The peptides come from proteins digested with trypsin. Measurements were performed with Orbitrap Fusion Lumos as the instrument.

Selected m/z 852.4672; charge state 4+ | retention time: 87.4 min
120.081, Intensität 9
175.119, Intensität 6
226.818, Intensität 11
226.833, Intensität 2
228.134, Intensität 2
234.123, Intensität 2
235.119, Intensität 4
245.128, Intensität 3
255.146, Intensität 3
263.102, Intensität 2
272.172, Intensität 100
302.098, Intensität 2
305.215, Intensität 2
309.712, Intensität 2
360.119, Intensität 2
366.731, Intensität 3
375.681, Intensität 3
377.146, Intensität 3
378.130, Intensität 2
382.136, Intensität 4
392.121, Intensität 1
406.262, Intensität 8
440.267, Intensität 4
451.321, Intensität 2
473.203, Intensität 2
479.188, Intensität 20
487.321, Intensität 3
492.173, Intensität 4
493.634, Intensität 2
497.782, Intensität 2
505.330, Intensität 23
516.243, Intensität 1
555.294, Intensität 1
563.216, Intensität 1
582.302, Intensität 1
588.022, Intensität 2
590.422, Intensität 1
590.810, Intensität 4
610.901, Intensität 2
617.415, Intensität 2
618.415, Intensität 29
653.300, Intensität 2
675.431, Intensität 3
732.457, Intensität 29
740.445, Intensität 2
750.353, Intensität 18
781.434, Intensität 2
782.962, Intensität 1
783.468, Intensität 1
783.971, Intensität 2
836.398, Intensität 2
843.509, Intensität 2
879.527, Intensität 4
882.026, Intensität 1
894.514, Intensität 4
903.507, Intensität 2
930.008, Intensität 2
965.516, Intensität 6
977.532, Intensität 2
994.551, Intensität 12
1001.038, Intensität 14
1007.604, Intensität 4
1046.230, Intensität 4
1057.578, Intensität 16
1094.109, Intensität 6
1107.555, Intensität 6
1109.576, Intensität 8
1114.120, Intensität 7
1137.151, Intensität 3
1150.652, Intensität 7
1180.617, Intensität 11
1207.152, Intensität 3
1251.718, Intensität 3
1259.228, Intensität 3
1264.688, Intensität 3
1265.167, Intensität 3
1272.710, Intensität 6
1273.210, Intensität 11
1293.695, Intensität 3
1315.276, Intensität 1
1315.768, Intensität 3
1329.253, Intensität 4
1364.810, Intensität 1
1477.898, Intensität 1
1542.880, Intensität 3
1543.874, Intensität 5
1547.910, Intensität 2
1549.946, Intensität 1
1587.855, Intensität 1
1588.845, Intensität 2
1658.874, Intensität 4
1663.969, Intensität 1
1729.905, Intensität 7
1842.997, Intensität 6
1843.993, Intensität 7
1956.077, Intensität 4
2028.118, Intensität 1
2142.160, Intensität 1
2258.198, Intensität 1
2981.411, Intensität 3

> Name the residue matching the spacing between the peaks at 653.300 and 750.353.
Peak-to-peak difference 97.053; matches proline (P), residue mass 97.053.

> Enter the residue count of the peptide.
The peptide has 28 residues.

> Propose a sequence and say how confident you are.
* [+304.2071]-TVINFDN[+0.9840]AIIAAGSRPIQLPFIPHEDPR	99%

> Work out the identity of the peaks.
175.119 [y(1)], 272.172 [y(2)], 516.243 [y(4)], 653.300 [y(5)], 750.353 [y(6)], 375.681 [y(6)++], 1107.555 [y(9)], 930.008 [y(16)++], 965.516 [y(17)++], 1001.038 [y(18)++], 1057.578 [y(19)++], 1114.120 [y(20)++], 1207.152 [y(22)++], 406.262 [b(1)], 505.330 [b(2)], 618.415 [b(3)], 732.457 [b(4)], 879.527 [b(5)], 994.551 [b(6)], 1109.576 [b(7)], 1180.617 [b(8)], 1293.695 [b(9)], 1094.109 [b(18)++], 1150.652 [b(19)++], 1272.710 [b(21)++], 1329.253 [b(22)++], 255.146 [y(2)-NH3], 487.321 [b(2)-H2O], 977.532 [b(6)-NH3], 1588.845 [b(13)-NH3], 590.422 [a(3)], 228.134 [int. IN], 235.119 [int. PH], 245.128 [int. PF], 263.102 [int. FD], 302.098 [int. DN[+0.9840]A], 377.146 [int. NFD], 378.130 [int. FDN[+0.9840]], 382.136 [int. HED], 479.188 [int. PHED], 492.173 [int. NFDN[+0.9840]], 120.081 [imm. F], 305.215 [whole tag], 1273.210 [b(21)++ iso1]

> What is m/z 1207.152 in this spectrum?
The peak at m/z 1207.152 is y(22)++: the last 22 residues (NAIIAAGSRPIQLPFIPHEDPR), charge 2+.

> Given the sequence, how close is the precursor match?
The m/z should be 852.4665 in theory, so the error is +0.8 ppm.